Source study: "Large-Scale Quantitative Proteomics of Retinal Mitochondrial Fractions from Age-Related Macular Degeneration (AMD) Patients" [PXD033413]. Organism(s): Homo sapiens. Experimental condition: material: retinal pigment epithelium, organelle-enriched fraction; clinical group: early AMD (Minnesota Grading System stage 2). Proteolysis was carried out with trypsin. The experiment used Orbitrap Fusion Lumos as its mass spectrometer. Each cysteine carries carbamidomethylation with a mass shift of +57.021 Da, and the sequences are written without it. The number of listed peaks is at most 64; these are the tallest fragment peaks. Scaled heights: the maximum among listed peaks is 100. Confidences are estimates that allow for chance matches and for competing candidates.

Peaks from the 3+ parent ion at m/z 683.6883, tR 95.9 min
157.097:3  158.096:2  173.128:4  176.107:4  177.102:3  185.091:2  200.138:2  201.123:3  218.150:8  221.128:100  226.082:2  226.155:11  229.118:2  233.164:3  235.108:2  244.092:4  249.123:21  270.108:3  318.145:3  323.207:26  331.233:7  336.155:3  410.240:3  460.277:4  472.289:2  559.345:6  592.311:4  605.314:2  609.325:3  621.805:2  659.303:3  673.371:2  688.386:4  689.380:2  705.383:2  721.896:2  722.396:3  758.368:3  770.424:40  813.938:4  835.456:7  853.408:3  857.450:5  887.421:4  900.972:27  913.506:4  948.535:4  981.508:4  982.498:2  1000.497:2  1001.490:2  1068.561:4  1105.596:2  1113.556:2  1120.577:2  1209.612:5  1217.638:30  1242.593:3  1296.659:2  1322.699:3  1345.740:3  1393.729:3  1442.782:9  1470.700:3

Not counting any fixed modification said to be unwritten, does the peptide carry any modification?
Negative.

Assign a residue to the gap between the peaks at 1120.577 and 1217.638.
Peak-to-peak difference 97.061; matches proline (P), residue mass 97.053.

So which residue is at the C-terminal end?
Lysine (K).

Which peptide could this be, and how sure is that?
TFSSSPPKPGDIFEVELAK
Posterior probability: 0.99
Competing matches: n/a

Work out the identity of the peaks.
y2+ = 218.150; y3+ = 331.233; y4+ = 460.277; y5+ = 559.345; y6+ = 688.386; y7+ = 835.456; y8+ = 948.535; y10+ = 1120.577; y11+ = 1217.638; y11++ = 609.325; y12+ = 1345.740; y12++ = 673.371; y13+ = 1442.782; y13++ = 721.896; y14++ = 770.424; y15++ = 813.938; y16++ = 857.450; y17++ = 900.972; b2+ = 249.123; b3+ = 336.155; y2-H2O+ = 200.138; y2-NH3+ = 201.123; b3-H2O+ = 318.145; a2+ = 221.128; int(SP-CO) = 157.097; int(SP) = 185.091; int(PK) = 226.155; int(DI) = 229.118; int(FS) = 235.108; int(PGD) = 270.108; int(PPK) = 323.207; int(SPPK) = 410.240; int(PPKPGD) = 592.311; int(PGDIFE) = 659.303; y13++ isotope = 722.396

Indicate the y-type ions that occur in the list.
y2, y3, y4, y5, y6, y7, y8, y10, y11, y12, y13, y14, y15, y16 and y17.

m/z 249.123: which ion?
At m/z 249.123: b2+, corresponding to the first 2 residues (TF), charge 1+.